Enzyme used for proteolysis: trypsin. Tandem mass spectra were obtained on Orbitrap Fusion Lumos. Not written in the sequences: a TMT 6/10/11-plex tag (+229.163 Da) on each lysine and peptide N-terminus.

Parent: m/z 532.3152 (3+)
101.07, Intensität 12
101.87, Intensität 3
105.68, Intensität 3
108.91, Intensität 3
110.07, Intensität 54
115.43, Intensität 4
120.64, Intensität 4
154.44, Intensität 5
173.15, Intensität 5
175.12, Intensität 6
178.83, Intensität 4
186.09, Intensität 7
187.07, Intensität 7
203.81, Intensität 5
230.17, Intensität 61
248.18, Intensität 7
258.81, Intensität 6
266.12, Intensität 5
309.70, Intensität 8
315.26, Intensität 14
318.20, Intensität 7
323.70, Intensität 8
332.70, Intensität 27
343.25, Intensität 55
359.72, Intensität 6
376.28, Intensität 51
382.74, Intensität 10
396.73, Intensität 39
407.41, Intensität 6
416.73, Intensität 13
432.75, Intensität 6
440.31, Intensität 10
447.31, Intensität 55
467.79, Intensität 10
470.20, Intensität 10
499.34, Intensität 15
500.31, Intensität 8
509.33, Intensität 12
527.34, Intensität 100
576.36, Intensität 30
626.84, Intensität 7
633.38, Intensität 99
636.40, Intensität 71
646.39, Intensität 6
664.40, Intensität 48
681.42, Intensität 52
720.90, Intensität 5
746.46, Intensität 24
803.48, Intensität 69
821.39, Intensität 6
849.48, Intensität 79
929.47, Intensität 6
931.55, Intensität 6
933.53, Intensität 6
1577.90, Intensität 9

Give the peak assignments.
y1: 376.28
y2: 447.31
y3: 576.36
y4: 633.38
y5: 746.46
y6: 803.48
y10²⁺: 626.84
b1: 343.25
b2: 440.31
b3: 527.34
b4: 664.40
b4²⁺: 332.70
b5²⁺: 396.73
b6: 849.48
b3-H2O: 509.33
b4-H2O: 646.39
b4-H2O²⁺: 323.70
b6-NH3²⁺: 416.73
a1: 315.26
a3: 499.34
a4: 636.40
int(QG): 186.09
int(GE): 187.07
int(HQ): 266.12
immonium Q: 101.07
immonium H: 110.07
whole tag: 230.17

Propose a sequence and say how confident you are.
LPSHQGLGEAK
Estimated confidence: 99%
Other candidates: none

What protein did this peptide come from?
Myotubularin related protein 14 (MTMR14, A0A8C0TSA7), residues 500 to 510.